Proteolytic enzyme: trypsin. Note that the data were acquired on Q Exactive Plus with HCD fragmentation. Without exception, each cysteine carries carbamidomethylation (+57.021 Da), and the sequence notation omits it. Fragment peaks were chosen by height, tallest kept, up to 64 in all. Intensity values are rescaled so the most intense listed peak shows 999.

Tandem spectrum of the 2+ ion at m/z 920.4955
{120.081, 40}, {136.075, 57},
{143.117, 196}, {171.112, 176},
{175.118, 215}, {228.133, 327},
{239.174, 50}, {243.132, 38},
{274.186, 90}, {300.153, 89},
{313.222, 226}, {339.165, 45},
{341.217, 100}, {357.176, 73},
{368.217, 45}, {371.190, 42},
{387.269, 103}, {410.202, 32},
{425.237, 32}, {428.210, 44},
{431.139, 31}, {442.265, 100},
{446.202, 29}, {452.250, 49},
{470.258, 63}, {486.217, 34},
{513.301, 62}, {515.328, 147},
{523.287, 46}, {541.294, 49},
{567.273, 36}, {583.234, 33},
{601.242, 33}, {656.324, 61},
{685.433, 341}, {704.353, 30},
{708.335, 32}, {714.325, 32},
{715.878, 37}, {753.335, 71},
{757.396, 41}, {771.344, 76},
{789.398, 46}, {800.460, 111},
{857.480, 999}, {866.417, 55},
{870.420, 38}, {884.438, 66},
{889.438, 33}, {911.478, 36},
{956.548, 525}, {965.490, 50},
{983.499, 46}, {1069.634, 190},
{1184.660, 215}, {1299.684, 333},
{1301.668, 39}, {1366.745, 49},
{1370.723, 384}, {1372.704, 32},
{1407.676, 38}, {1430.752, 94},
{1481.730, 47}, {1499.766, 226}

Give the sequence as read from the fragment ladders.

The precursor m/z of 920.4955 at charge 2+ translates to a neutral mass of 1838.976 Da.

y series read C-terminus first; origin at water plus a proton (19.018):
y1 175.118: +156.100 = R
y2 274.186: +99.068 = V
y3 387.269: +113.083 = L/I
y4 515.328: +128.059 = Q
y6 685.433: +170.105 = a gap that may be A + V, or G + L/I (this step gives no order)
y7 800.460: +115.027 = D
y8 857.480: +57.020 = G
y9 956.548: +99.068 = V
y10 1069.634: +113.086 = L/I
y11 1184.660: +115.026 = D
y12 1299.684: +115.024 = D
y13 1370.723: +71.039 = A
y14 1499.766: +129.043 = E
Subtract the last y ion from the whole peptide (MH+): 340.22 = a stretch of undetermined residues

For the b series, read from the N-terminus and start from a proton (1.007):
b2 171.112: +170.105 = a gap that may be A + V, or G + L/I (this step gives no order)
b3 228.133: +57.021 = G
b4 341.217: +113.084 = L/I
b5 470.258: +129.041 = E
b6 541.294: +71.036 = A
b7 656.324: +115.030 = D
b8 771.344: +115.020 = D
b9 884.438: +113.094 = L/I
b10 983.499: +99.061 = V

These steps get as far as [gap 170.105]GLEADDLVGD[gap 170.105]QLVR, leaving the gaps open. L = Leu or Ile.

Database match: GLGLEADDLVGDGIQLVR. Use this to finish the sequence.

170.105 Da is GL, whose residues add up to 170.106.
170.105 Da is GI, whose residues add up to 170.106.
Peptide mass: 1838.974 Da (calculated).

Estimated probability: 99%
Peak assignments: 175.118 y1 +R, 274.186 y2 +V, 387.269 y3 +L, 515.328 y4 +Q, 685.433 y6 +GI, 800.460 y7 +D, 857.480 y8 +G, 956.548 y9 +V, 1069.634 y10 +L, 1184.660 y11 +D, 1299.684 y12 +D, 1370.723 y13 +A, 1499.766 y14 +E, 171.112 b2 +GL, 228.133 b3 +G, 341.217 b4 +L, 470.258 b5 +E, 541.294 b6 +A, 656.324 b7 +D, 771.344 b8 +D, 884.438 b9 +L, 983.499 b10 +V, 452.250 b5-H2O, 523.287 b6-H2O, 753.335 b8-H2O, 866.417 b9-H2O, 965.490 b10-H2O, 143.117 a2, 313.222 a4, 442.265 a5, 513.301 a6, 911.478 precursor-H2O++, 243.132 int(LE), 300.153 int(GLE), 371.190 int(GLEA), 431.139 int(EADD)